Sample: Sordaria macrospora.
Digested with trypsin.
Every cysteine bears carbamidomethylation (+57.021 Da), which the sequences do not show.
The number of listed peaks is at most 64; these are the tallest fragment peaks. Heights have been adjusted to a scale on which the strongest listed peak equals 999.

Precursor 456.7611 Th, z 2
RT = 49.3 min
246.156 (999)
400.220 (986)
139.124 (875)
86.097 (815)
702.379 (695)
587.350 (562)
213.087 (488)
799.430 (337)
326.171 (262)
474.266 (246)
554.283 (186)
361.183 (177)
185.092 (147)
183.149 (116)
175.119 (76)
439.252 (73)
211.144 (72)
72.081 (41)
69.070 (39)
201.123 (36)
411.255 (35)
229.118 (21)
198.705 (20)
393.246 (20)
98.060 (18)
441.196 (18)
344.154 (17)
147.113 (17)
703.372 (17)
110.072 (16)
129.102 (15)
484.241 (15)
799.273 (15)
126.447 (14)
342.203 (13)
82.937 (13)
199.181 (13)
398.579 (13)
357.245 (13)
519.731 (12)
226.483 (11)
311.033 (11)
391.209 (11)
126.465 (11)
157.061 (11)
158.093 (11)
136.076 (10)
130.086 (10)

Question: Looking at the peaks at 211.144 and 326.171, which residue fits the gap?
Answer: Measured gap 115.027 versus residue mass 115.027: a match to aspartate (D).

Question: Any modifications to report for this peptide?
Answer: Nope.

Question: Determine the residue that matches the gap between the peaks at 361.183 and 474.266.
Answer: The difference is 113.083, which corresponds to leucine or isoleucine (L/I), residue mass 113.084.

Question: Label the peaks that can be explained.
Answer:
| m/z | ion |
|---|---|
| 175.119 | y1 |
| 246.156 | y2 |
| 361.183 | y3 |
| 474.266 | y4 |
| 587.350 | y5 |
| 702.379 | y6 |
| 799.430 | y7 |
| 400.220 | y7^2 |
| 211.144 | b2 |
| 326.171 | b3 |
| 439.252 | b4 |
| 158.093 | y1-NH3 |
| 344.154 | y3-NH3 |
| 391.209 | y7-H2O^2 |
| 183.149 | a2 |
| 185.092 | internal PD-CO |
| 201.123 | internal DL-CO |
| 213.087 | internal PD |
| 229.118 | internal DL |
| 342.203 | internal DLL |
| 554.283 | internal PDLLD |
| 86.097 | imm L/I |

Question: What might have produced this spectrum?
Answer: IPDLLDAR, 99%

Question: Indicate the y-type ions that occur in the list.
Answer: y1, y2, y3, y4, y5, y6 and y7.

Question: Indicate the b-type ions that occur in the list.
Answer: b2, b3 and b4.

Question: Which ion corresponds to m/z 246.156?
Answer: The m/z 246.156 peak is y2, meaning the last 2 residues (AR), charge 1+.

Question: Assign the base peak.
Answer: That peak, m/z 246.156, is y2: the last 2 residues (AR), charge 1+.